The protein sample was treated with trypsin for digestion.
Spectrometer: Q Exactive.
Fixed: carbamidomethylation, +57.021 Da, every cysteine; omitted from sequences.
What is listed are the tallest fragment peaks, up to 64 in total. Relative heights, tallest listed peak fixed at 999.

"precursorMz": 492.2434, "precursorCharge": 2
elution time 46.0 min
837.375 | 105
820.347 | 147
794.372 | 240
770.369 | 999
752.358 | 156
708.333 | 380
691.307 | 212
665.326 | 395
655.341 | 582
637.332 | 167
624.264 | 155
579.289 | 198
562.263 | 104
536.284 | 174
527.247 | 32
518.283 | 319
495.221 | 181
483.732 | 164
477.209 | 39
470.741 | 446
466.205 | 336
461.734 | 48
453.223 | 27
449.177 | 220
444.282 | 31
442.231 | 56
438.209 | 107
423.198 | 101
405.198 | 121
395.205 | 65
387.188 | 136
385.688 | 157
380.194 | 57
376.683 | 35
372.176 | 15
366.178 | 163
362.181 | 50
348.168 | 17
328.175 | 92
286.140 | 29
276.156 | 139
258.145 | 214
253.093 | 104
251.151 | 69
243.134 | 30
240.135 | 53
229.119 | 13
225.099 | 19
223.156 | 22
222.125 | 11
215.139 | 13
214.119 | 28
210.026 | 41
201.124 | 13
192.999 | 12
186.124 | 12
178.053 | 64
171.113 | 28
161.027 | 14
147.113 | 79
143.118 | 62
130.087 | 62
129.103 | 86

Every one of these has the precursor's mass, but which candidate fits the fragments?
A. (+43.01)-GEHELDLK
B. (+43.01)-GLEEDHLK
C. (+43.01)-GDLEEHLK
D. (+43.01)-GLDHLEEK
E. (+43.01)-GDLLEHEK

Option D, (+43.01)-GLDHLEEK.

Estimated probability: 90%
Fragment assignments:
y1-18	129.103
y1-17	130.087
y1	147.113
a2	186.124
int LD-28	201.124
b2	214.119
int LE-28	215.139
int HL-28	223.156
int DH-28	225.099
int LD	229.119
int LE	243.134
int HL	251.151
int DH	253.093
y2-18	258.145
y2	276.156
y5(2+)	328.175
int HLE-18	362.181
int LDH	366.178
int LEE	372.176
y6-18(2+)	376.683
int HLE	380.194
y6(2+)	385.688
y3-18	387.188
y3	405.198
a4	438.209
y7(2+)	442.231
b4	466.205
precursor-17(2+)	483.732
int DHLE	495.221
y4	518.283
b5	579.289
y5-18	637.332
y5	655.341
b6	708.333
y6-18	752.358
y6	770.369
b7	837.375